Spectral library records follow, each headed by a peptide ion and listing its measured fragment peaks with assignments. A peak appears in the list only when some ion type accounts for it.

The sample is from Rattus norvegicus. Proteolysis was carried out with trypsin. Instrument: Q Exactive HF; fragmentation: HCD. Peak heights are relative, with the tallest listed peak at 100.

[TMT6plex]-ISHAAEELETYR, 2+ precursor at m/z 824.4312
1) 136.075,7.8% immonium Y
2) 158.092,8.2% y1-NH3
3) 175.119,69.4% y1
4) 230.171,100.0% cleaved tag
5) 315.260,46.4% a1
6) 321.156,7.2% y2-NH3
7) 338.182,8.1% y2
8) 343.255,86.5% b1
9) 430.288,36.2% b2
10) 439.231,23.3% y3
11) 484.257,25.0% b7++
12) 539.352,11.3% a3
13) 540.800,11.4% b8++
14) 567.348,24.8% b3
15) 605.322,12.8% b9++
16) 638.384,20.7% b4
17) 646.838,13.9% b10-H2O++
18) 681.360,19.9% y5
19) 709.421,13.1% b5
20) 810.398,18.4% y6
21) 815.425,29.4% prec-H2O++
22) 838.460,13.3% b6
23) 939.447,9.3% y7
24) 967.507,20.0% b7
25) 1010.481,28.2% y8
26) 1080.594,9.0% b8
27) 1081.519,35.9% y9
28) 1209.625,17.9% b9
29) 1218.575,22.5% y10
30) 1287.592,10.1% y11-H2O
31) 1305.612,94.6% y11
Confidence: 99%

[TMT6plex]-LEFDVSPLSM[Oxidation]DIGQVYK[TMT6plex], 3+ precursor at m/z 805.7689
1) 101.072,5.9% immonium Q
2) 102.056,5.8% immonium E
3) 104.053,18.5% immonium M
4) 120.081,36.1% immonium F
5) 136.076,51.9% immonium Y
6) 183.150,7.5% PL-CO internal
7) 201.124,7.2% LS internal
8) 211.146,8.0% PL internal
9) 229.118,9.6% DI internal
10) 230.171,33.8% cleaved tag
11) 235.076,6.9% SM[Oxidation] internal
12) 263.071,6.7% M[Oxidation]D internal
13) 280.167,7.7% SPL-H2O internal
14) 298.176,14.4% SPL internal
15) 343.255,10.1% b1
16) 350.102,24.6% SM[Oxidation]D internal
17) 376.276,66.8% y1
18) 472.301,7.3% b2
19) 539.340,100.0% y2
20) 560.239,39.6% PLSM[Oxidation]D internal
21) 619.371,7.5% b3
22) 638.409,41.5% y3
23) 823.488,80.9% y5
24) 833.462,34.9% b5
25) 902.480,21.6% b6-H2O
26) 920.495,94.0% b6
27) 936.579,10.1% y6
28) 1051.610,7.8% y7
29) 1130.632,34.7% b8
30) 1189.665,6.9% a9
31) 1217.670,7.9% b9
Confidence: 99%

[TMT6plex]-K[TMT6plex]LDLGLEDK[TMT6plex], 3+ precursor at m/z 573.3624
1) 102.055,6.0% immonium E
2) 230.170,43.7% cleaved tag
3) 294.218,3.7% b1++
4) 376.276,100.0% y1
5) 386.726,4.1% y5-H2O++
6) 408.273,43.5% b3++
7) 464.817,5.3% b4++
8) 491.304,18.5% y2
9) 493.328,7.8% b5++
10) 549.865,4.8% b6++
11) 614.378,7.6% b7++
12) 620.353,6.4% y3
13) 671.909,10.6% b8++
14) 733.431,4.2% y4
15) 773.435,9.3% y5-NH3
16) 790.460,7.4% y5
17) 815.555,3.0% b3
18) 903.533,12.2% y6
Confidence: 99%

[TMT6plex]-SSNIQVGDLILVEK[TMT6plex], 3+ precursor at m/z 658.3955
1) 101.072,16.4% immonium Q
2) 102.055,12.9% immonium E
3) 185.165,8.7% LV-CO internal
4) 199.181,5.3% LI-CO internal
5) 201.123,6.5% DL-CO internal
6) 213.159,5.3% LV internal
7) 227.176,6.8% LI internal
8) 229.119,5.6% DL internal
9) 230.170,43.6% cleaved tag
10) 242.150,5.6% IQ internal
11) 272.125,31.9% VGD internal
12) 286.140,5.4% GDL internal
13) 376.276,88.3% y1
14) 400.183,6.4% QVGD internal
15) 487.309,8.5% y2-H2O
16) 505.319,100.0% y2
17) 518.277,34.4% b3
18) 586.380,10.0% y3-H2O
19) 604.388,90.3% y3
20) 631.364,35.9% b4
21) 699.465,5.7% y4-H2O
22) 717.473,80.7% y4
23) 759.420,72.7% b5
24) 776.473,12.7% y12-H2O++
25) 830.558,20.7% y5
26) 858.486,15.8% b6
27) 1030.539,75.7% b8
28) 1143.622,27.9% b9
29) 1256.704,5.7% b10
Confidence: 99%

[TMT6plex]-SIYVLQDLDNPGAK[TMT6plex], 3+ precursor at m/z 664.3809
1) 101.071,10.1% immonium Q
2) 136.076,10.7% immonium Y
3) 155.081,6.6% PG internal
4) 201.123,7.9% DL-CO internal
5) 212.103,2.7% NP internal
6) 229.119,6.0% DL internal
7) 230.077,1.9% DN internal
8) 230.170,18.0% cleaved tag
9) 242.150,10.8% LQ internal
10) 244.093,19.1% QD internal
11) 301.198,37.4% y4++
12) 317.201,3.5% b1
13) 344.146,3.0% DLD internal
14) 357.176,19.3% LQD internal
15) 376.221,2.7% IYV internal
16) 376.276,37.9% y1
17) 402.291,3.2% a2
18) 430.289,15.1% b2
19) 447.314,24.5% y2
20) 504.334,51.3% y3
21) 565.359,4.4% a3
22) 583.381,3.4% y4-H2O
23) 593.351,41.9% b3
24) 601.388,100.0% y4
25) 692.419,98.2% b4
26) 698.408,2.8% y5-NH3
27) 715.432,12.5% y5
28) 805.503,42.2% b5
29) 813.429,4.6% y6-NH3
30) 830.456,12.4% y6
31) 933.558,11.2% b6
32) 1031.555,2.2% b7-NH3
33) 1041.530,2.4% y8-NH3
34) 1048.589,30.2% b7
35) 1058.558,3.5% y8
36) 1161.669,3.7% b8
37) 1276.697,5.4% b9
38) 1390.735,4.6% b10
Confidence: 99%